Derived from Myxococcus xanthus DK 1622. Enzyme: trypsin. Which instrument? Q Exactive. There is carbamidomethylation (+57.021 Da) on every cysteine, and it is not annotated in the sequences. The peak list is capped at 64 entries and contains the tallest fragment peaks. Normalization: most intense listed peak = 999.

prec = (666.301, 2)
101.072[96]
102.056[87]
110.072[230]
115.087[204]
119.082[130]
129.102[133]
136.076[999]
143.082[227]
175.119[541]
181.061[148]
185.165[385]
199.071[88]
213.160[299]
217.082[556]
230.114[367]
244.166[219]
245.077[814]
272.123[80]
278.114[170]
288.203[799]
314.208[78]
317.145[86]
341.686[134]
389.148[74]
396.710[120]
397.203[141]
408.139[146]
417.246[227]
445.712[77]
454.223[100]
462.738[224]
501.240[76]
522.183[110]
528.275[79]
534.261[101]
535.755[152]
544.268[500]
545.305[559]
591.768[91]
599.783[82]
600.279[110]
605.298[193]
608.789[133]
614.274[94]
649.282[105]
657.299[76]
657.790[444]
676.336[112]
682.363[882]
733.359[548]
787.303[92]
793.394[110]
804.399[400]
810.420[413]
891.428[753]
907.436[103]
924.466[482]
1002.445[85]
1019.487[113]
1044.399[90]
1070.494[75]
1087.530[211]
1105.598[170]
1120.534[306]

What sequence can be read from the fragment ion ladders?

The 2+ precursor ion, m/z 666.301, has neutral mass 1330.587 Da.

For the y series, read from the C-terminus and start from water plus a proton (19.018):
y1 175.119: +156.101 = R
y2 288.203: +113.084 = L/I
y3 417.246: +129.043 = E
y4 545.305: +128.059 = Q
y5 682.363: +137.058 = H
y6 810.420: +128.057 = Q
y7 924.466: +114.046 = N
y8 1087.530: +163.064 = Y
Going from the last y ion to the whole peptide (MH+): 244.06 = perhaps D + E (order unknown)

Stepping through the b ions from the N-terminus, beginning from a proton (1.007):
b2 245.077: +244.070 = perhaps D + E, or M(+15.99) + P (order unknown)
b3 408.139: +163.062 = Y
b4 522.183: +114.044 = N
b6 787.303: +265.120 = perhaps H + Q (order unknown)
b8 1044.399: +257.096 = perhaps C(+57.02) + P, or E + Q (order unknown)
The gap from the last b ion to the whole peptide (MH+, less water) is 269.19, which corresponds to perhaps L/I + R (order unknown)

These singly charged ions give only part of the sequence: [gap 244.070]YNQHQELR. I and L are not distinguished.

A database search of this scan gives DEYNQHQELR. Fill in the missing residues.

- DE: calculated 244.070, observed 244.070
The whole peptide comes to 1330.590 Da, against 1330.587 measured.

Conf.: 99%
Identified fragments: 101.07 imm. Q, 102.06 imm. E, 110.07 imm. H, 136.08 imm. Y, 175.12 y1, 217.08 a2, 245.08 b2, 278.11 int. YN, 288.20 y2, 341.69 y5^2+, 396.71 y6-H2O^2+, 397.20 y6-NH3^2+, 408.14 b3, 417.25 y3, 454.22 y7-NH3^2+, 462.74 y7^2+, 522.18 b4, 528.28 y4-NH3, 535.76 y8-NH3^2+, 544.27 y8^2+, 545.31 y4, 599.78 y9-H2O^2+, 600.28 y9-NH3^2+, 608.79 y9^2+, 657.30 precursor-H2O^2+, 657.79 precursor-NH3^2+, 682.36 y5, 787.30 b6, 793.39 y6-NH3, 810.42 y6, 907.44 y7-NH3, 924.47 y7, 1044.40 b8, 1070.49 y8-NH3, 1087.53 y8